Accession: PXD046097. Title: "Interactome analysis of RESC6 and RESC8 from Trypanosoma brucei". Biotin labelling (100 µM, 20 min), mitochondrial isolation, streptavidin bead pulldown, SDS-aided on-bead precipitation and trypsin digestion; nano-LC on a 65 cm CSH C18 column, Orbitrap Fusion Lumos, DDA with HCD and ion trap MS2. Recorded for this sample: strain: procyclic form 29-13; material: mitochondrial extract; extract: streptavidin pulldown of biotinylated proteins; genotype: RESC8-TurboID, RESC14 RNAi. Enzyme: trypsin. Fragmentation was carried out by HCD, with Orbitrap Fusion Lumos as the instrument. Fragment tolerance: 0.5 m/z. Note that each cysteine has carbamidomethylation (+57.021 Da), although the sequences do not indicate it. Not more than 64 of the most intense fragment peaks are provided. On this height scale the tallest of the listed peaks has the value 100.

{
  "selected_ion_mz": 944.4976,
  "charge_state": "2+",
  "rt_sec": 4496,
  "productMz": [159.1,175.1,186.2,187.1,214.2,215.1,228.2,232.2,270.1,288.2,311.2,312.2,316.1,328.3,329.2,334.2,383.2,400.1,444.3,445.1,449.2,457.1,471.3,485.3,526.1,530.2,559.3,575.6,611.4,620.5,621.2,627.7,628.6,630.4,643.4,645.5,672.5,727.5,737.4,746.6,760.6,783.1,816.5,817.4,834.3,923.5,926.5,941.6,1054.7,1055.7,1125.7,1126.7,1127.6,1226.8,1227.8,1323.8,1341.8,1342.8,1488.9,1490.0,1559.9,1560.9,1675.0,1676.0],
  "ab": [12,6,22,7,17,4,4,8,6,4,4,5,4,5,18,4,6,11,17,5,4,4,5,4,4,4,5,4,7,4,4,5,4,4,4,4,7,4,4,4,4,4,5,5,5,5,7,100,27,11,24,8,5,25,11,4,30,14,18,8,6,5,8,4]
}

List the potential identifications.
{"NVDAFDTALPTALDLVGR": 0.99}

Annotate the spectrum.
y1 (175.1), a2 (186.2), b2 (214.2), y2 (232.2), b3-18 (311.2), b3-17 (312.2), b3 (329.2), b4-17 (383.2), b4 (400.1), y4 (444.3), y4 isotope (445.1), y9^2 (471.3), b5-17 (530.2), y5 (559.3), b6-17 (645.5), y6 (672.5), b8-18 (816.5), b8-17 (817.4), b8 (834.3), y9-18 (923.5), y9 (941.6), y10 (1054.7), y10 isotope (1055.7), y11 (1125.7), y11 isotope (1126.7), y12 (1226.8), y12 isotope (1227.8), y13-18 (1323.8), y13 (1341.8), y13 isotope (1342.8), y14 (1488.9), y14 isotope (1490.0), y15 (1559.9), y15 isotope (1560.9), y16 (1675.0), y16 isotope (1676.0)

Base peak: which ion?
m/z 941.6 corresponds to y9, i.e. the last 9 residues (PTALDLVGR), charge 1+.